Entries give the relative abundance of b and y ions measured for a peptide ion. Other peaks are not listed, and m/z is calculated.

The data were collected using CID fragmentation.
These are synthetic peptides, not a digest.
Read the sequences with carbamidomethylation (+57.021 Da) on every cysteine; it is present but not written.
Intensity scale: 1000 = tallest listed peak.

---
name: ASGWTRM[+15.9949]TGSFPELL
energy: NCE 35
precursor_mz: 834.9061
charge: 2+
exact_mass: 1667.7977
MZ: [245.186, 374.229, 402.177, 454.208, 471.281, 482.719, 503.225, 526.235, 618.350, 634.321, 648.296, 659.326, 705.382, 712.817, 727.361, 755.872, 762.403, 769.359, 799.388, 806.361, 863.451, 907.409, 964.431, 1010.486, 1051.463, 1166.587, 1198.531, 1267.635, 1295.584, 1424.626, 1453.714, 1510.736, 1537.710]
i: [9, 25, 14, 10, 545, 2, 15, 6, 174, 13, 37, 42, 60, 349, 28, 181, 70, 855, 34, 60, 37, 92, 53, 15, 162, 31, 1000, 38, 5, 13, 1, 1, 1]
ion: ["y2", "y3", "b4", "b8^2+", "y4", "b9^2+", "b5", "b10^2+", "y5", "y11^2+", "b12^2+", "b6", "y6", "b13^2+", "y12^2+", "y13^2+", "y7", "b14^2+", "y14^2+", "b7", "y8", "b8", "b9", "y9", "b10", "y10", "b11", "y11", "b12", "b13", "y12", "y13", "b14"]

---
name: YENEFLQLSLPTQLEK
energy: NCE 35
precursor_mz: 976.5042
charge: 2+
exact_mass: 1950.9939
MZ: [276.155, 293.113, 389.239, 407.156, 458.261, 517.298, 536.199, 618.346, 635.374, 683.267, 708.909, 715.398, 773.430, 796.351, 828.483, 830.451, 894.973, 915.515, 924.410, 1028.599, 1037.494, 1124.526, 1156.657, 1237.610, 1269.741, 1334.663, 1416.810, 1435.710, 1545.852, 1563.769, 1659.895, 1676.853, 1788.938, 1805.896]
i: [5, 6, 39, 14, 2, 12, 28, 14, 1, 54, 1, 1000, 1, 92, 352, 34, 1, 691, 112, 398, 253, 149, 318, 222, 210, 5, 94, 10, 42, 25, 16, 31, 6, 44]
ion: ["y2", "b2", "y3", "b3", "y8^2+", "y4", "b4", "y5", "y11^2+", "b5", "y12^2+", "y6", "y13^2+", "b6", "y7", "y14^2+", "y15^2+", "y8", "b7", "y9", "b8", "b9", "y10", "b10", "y11", "b11", "y12", "b12", "y13", "b13", "y14", "b14", "y15", "b15"]

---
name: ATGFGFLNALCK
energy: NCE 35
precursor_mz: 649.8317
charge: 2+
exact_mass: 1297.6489
MZ: [230.114, 307.143, 377.182, 420.228, 433.234, 434.203, 461.744, 491.265, 535.279, 563.789, 581.272, 605.308, 614.313, 694.356, 718.392, 808.399, 865.460, 879.436, 922.482, 992.520, 1069.550, 1126.571, 1152.551, 1227.619]
i: [15, 239, 97, 161, 15, 56, 31, 209, 168, 608, 115, 543, 165, 80, 664, 54, 341, 64, 1000, 102, 105, 220, 90, 1]
ion: ["b3", "y2", "b4", "y3", "y7^2+", "b5", "y8^2+", "y4", "y9^2+", "y10^2+", "b6", "y5", "y11^2+", "b7", "y6", "b8", "y7", "b9", "y8", "b10", "y9", "y10", "b11", "y11"]

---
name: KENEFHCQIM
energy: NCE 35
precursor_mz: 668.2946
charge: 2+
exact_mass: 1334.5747
MZ: [258.145, 263.142, 372.188, 391.201, 393.182, 418.183, 473.198, 501.230, 537.227, 551.232, 593.769, 604.247, 648.299, 688.291, 785.358, 835.359, 945.388, 964.402, 1073.447, 1078.444, 1186.531, 1207.487]
i: [16, 24, 7, 21, 6, 7, 41, 62, 391, 89, 1000, 45, 104, 111, 249, 85, 92, 14, 76, 41, 16, 69]
ion: ["b2", "y2", "b3", "y3", "b6^2+", "y6^2+", "b7^2+", "b4", "b8^2+", "y4", "b9^2+", "y9^2+", "b5", "y5", "b6", "y6", "b7", "y7", "b8", "y8", "b9", "y9"]

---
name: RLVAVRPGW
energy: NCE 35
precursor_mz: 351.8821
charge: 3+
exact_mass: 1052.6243
MZ: [185.134, 205.097, 220.653, 258.140, 262.119, 270.187, 270.192, 307.674, 343.193, 348.237, 359.171, 369.261, 392.727, 396.764, 425.275, 440.298, 449.269, 515.273, 539.366, 614.341, 685.378, 695.468, 784.446, 897.531]
i: [40, 356, 76, 32, 70, 125, 125, 236, 1000, 18, 398, 332, 20, 25, 307, 286, 42, 221, 167, 140, 39, 1, 1, 1]
ion: ["b3^2+", "y1", "b4^2+", "y4^2+", "y2", "b5^2+", "b2", "y5^2+", "y6^2+", "b6^2+", "y3", "b3", "y7^2+", "b7^2+", "b8^2+", "b4", "y8^2+", "y4", "b5", "y5", "y6", "b6", "y7", "y8"]

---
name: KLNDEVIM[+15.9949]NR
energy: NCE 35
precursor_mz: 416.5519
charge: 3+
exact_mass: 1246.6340
MZ: [145.085, 175.119, 178.618, 218.602, 242.186, 275.144, 289.162, 300.653, 324.679, 350.187, 356.229, 389.200, 406.729, 436.197, 446.713, 471.256, 480.247, 503.735, 537.268, 549.281, 560.277, 600.299, 648.350, 699.367, 777.392, 812.451, 892.419]
i: [1, 22, 1, 47, 17, 641, 216, 98, 174, 299, 12, 26, 364, 1000, 10, 80, 185, 13, 12, 959, 17, 758, 73, 793, 1, 37, 1]
ion: ["y2^2+", "y1", "b3^2+", "y3^2+", "b2", "y4^2+", "y2", "b5^2+", "y5^2+", "b6^2+", "b3", "y6^2+", "b7^2+", "y3", "y7^2+", "b4", "b8^2+", "y8^2+", "b9^2+", "y4", "y9^2+", "b5", "y5", "b6", "y6", "b7", "y7"]

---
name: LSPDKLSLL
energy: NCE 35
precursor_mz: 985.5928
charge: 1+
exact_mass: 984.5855
MZ: [298.176, 332.218, 413.203, 445.302, 541.298, 573.397, 654.382, 688.424, 741.414, 785.477, 854.498, 872.509]
i: [1, 1, 5, 1, 125, 73, 655, 17, 237, 424, 1000, 112]
ion: ["b3", "y3", "b4", "y4", "b5", "y5", "b6", "y6", "b7", "y7", "b8", "y8"]

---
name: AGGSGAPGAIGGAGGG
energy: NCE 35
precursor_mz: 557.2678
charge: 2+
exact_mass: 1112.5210
MZ: [186.087, 190.082, 261.119, 273.119, 318.141, 330.141, 375.162, 401.178, 488.246, 498.231, 559.283, 616.305, 626.289, 713.358, 739.373, 784.395, 796.395, 841.416, 853.416, 924.453, 928.448, 981.475, 985.470, 1042.491]
i: [6, 23, 13, 9, 39, 15, 268, 387, 194, 22, 1, 21, 158, 1000, 302, 43, 62, 21, 29, 82, 7, 26, 2, 1]
ion: ["b3", "y3", "y4", "b4", "y5", "b5", "y6", "b6", "y7", "b7", "y8", "y9", "b9", "y10", "b10", "y11", "b11", "y12", "b12", "b13", "y13", "b14", "y14", "y15"]

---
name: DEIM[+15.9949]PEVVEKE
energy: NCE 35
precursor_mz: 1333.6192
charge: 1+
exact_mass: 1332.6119
MZ: [405.198, 504.266, 505.196, 602.249, 603.335, 731.292, 732.377, 829.430, 830.360, 929.428, 976.466, 1058.471, 1089.550, 1186.566, 1218.592]
i: [16, 94, 92, 11, 182, 47, 25, 1000, 387, 335, 235, 351, 275, 84, 459]
ion: ["y3", "y4", "b4", "b5", "y5", "b6", "y6", "y7", "b7", "b8", "y8", "b9", "y9", "b10", "y10"]